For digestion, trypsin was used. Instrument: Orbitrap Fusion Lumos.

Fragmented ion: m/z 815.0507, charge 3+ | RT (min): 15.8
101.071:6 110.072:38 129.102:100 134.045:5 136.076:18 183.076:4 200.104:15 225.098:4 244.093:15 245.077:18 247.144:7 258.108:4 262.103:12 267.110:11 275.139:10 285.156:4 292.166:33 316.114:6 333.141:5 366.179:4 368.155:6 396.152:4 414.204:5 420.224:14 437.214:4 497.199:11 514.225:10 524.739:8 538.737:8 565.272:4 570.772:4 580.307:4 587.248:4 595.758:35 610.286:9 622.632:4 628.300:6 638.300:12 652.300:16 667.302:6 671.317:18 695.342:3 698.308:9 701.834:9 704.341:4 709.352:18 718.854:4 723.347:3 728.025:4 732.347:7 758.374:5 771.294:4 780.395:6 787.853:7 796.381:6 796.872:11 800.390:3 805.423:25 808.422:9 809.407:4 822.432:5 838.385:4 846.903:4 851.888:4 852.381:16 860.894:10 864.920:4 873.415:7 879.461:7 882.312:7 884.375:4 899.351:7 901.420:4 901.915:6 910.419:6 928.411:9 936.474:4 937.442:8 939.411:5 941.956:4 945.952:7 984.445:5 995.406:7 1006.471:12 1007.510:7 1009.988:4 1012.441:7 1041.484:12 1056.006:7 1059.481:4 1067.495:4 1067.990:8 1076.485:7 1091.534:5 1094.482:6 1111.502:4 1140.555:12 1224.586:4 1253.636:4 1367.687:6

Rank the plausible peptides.
1) YKQESSESHNIVITEHEVAQD, probability 99%

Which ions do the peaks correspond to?
134.045: y1+
262.103: y2+
333.141: y3+
698.308: y6+
928.411: y8+
1041.484: y9+
1140.555: y10+
570.772: y10++
1253.636: y11+
1367.687: y12+
796.381: y14++
292.166: b2+
420.224: b3+
275.139: b4++
852.381: b7+
939.411: b8+
538.737: b9++
595.758: b10++
652.300: b11++
701.834: b12++
758.374: b13++
873.415: b15++
941.956: b16++
1006.471: b17++
1056.006: b18++
1091.534: b19++
244.093: y2-H2O+
245.077: y2-NH3+
316.114: y3-NH3+
414.204: y4-H2O+
1067.495: y19-H2O++
1067.990: y19-NH3++
587.248: b10-NH3++
800.390: b14-NH3++
864.920: b15-NH3++
200.104: int(AQ)
225.098: int(SH)
258.108: int(QE)
267.110: int(EH)
366.179: int(HEV)
368.155: int(TEH)
396.152: int(EHE)
437.214: int(HEVA)
497.199: int(TEHE)
101.071: immonium Q
110.072: immonium H
136.076: immonium Y

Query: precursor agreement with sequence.
The calculated m/z equals 815.0506; accordingly, the error equals +0.1 ppm.